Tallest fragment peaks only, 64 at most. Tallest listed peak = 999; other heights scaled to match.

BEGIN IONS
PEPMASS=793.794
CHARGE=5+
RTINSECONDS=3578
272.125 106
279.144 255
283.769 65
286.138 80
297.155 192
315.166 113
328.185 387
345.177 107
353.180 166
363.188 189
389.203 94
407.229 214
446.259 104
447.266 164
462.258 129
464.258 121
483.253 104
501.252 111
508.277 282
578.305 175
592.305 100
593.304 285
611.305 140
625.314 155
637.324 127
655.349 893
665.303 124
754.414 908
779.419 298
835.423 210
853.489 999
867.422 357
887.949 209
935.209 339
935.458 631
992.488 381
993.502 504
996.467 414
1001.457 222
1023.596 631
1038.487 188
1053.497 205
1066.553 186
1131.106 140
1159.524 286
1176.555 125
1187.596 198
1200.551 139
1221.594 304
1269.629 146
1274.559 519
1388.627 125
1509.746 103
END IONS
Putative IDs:
  VEVLNHNGETTSFYNEVEKHKENNEGIVVFTYPK (prob. 90%)
Modifications: none; Chemical formula: C177H266N46O58; Calculated mass: 3963.9279 Da; Order taken from the database: V1-V3, L4-E9, T10-Y14, N15-K19, H20-K21, E22-E25, G26-I27, Y32-K34
Labelled peaks:
407.23 → y3
508.28 → y4
655.35 → y5
754.41 → y6
853.49 → y7
1023.60 → y9
1509.75 → y13
887.95 → y15++
592.31 → y15+++
1187.60 → y20++
328.19 → b3
992.49 → b9
637.32 → y5-H2O
1176.56 → b11-H2O
464.26 → internal VLNH

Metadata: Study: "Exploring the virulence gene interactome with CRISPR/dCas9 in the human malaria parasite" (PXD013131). The sample was taken from Plasmodium falciparum 3D7. The sample: strain: 3D7. The protein sample was treated with trypsin for digestion. Fragmentation was carried out by HCD, with Q Exactive HF-X as the instrument.